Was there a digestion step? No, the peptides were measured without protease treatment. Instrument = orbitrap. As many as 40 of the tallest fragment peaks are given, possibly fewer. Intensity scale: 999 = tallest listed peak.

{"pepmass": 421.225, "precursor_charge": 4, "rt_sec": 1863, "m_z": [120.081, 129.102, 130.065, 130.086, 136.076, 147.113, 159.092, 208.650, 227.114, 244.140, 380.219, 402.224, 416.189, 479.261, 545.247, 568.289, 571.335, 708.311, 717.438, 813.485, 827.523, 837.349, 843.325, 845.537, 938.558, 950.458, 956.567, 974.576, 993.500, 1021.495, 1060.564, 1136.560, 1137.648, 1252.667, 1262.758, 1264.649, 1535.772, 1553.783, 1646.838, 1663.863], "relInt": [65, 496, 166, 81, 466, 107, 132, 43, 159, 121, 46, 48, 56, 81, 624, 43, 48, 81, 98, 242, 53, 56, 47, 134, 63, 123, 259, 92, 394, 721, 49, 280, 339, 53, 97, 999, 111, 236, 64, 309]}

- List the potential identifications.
  SRWDYEKKQWKK
Estimated probability: 99%

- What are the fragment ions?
  545.247 b4+ | 129.102 y1-H2O+ | 136.076 Imm-Y | 1137.648 y8+ | 956.567 y7-H2O+ | 227.114 b2-NH3+ | 845.537 y6+ | 159.092 Imm-W | 244.140 b2+ | 1535.772 b11+ | 147.113 y1+ | 717.438 y5+ | 974.576 y7+ | 130.086 y1-NH3+ | 708.311 b5+ | 837.349 b6+ | 1252.667 y9+ | 402.224 a3+ | 571.335 y4-H2O+

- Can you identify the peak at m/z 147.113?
  m/z 147.113 = y1+; the last residue (K), charge 1+.

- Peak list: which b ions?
  b2, b4, b5, b6 and b11.